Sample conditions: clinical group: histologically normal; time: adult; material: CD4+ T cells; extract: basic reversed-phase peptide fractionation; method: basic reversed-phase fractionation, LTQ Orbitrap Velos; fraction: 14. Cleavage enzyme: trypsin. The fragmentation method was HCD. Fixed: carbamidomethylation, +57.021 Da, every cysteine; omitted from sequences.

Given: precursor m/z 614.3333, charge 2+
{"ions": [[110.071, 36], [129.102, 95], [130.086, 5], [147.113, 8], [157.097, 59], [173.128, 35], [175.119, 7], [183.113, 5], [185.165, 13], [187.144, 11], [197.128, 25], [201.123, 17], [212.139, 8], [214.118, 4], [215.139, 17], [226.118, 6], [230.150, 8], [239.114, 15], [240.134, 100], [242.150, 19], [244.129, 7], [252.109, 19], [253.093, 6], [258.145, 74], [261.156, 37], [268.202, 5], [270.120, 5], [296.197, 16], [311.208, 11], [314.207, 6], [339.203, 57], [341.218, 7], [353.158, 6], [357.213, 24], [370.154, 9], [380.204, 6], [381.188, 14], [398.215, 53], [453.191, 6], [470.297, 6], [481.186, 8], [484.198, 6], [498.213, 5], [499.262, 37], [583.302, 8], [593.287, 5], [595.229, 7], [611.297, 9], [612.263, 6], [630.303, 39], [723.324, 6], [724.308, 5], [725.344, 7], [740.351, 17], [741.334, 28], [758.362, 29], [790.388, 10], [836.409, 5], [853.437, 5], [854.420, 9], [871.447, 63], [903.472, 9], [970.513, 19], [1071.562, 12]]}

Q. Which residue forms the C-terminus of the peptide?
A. Lysine (K)

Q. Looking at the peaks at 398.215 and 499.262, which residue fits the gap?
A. The residue matching the gap of 101.047 is threonine (T), residue mass 101.048.

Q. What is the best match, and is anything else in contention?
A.
#1 [+43.0058]-LTVLQMTHNK [0.99]

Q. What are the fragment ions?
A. {"y1": 147.113, "y2": 261.156, "y3": 398.215, "y4": 499.262, "y5": 630.303, "y6": 758.362, "y7": 871.447, "y8": 970.513, "y9": 1071.562, "b1": 157.097, "b2": 258.145, "b3": 357.213, "b4": 470.297, "y1-NH3": 130.086, "y2-NH3": 244.129, "y3-H2O": 380.204, "y3-NH3": 381.188, "y6-H2O": 740.351, "y6-NH3": 741.334, "y7-H2O": 853.437, "y7-NH3": 854.420, "b2-H2O": 240.134, "b3-H2O": 339.203, "a1": 129.102, "a2": 230.150, "internal TV-CO": 173.128, "internal TV-H2O": 183.113, "internal TV": 201.123, "internal TH": 239.114, "internal LQ": 242.150, "internal HN": 252.109, "internal TVL-H2O": 296.197, "internal TVL": 314.207, "internal VLQ": 341.218, "internal THN": 353.158, "internal MTH": 370.154, "internal MTHN": 484.198, "internal QMTH": 498.213, "imm. H": 110.071}

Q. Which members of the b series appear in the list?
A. b1, b2, b3 and b4.